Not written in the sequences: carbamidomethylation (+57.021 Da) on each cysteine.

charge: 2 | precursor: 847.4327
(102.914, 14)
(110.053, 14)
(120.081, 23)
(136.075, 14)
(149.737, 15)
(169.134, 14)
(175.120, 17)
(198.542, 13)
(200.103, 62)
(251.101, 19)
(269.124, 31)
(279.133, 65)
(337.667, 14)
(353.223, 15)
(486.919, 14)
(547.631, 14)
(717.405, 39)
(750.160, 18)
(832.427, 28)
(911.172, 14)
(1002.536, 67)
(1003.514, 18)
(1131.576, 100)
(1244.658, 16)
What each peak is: 1131.576: y_10, 1002.536: y_9, 200.103: b_2, 717.405: y_6, 269.124: b_3-H2O, 832.427: y_7, 251.101: internal-SY, 175.120: y_1, 1244.658: y_11, 136.075: Y immonium
Top candidate: AQSYIEGLDILANMR
Confidence: 0.99
Backbone bonds with an ion: 7 of 14; Observed mass: 1692.851 Da

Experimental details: Proteins were digested with trypsin. MS/MS acquired on Orbitrap Fusion. Note that fragments of known charge are reported as if singly charged.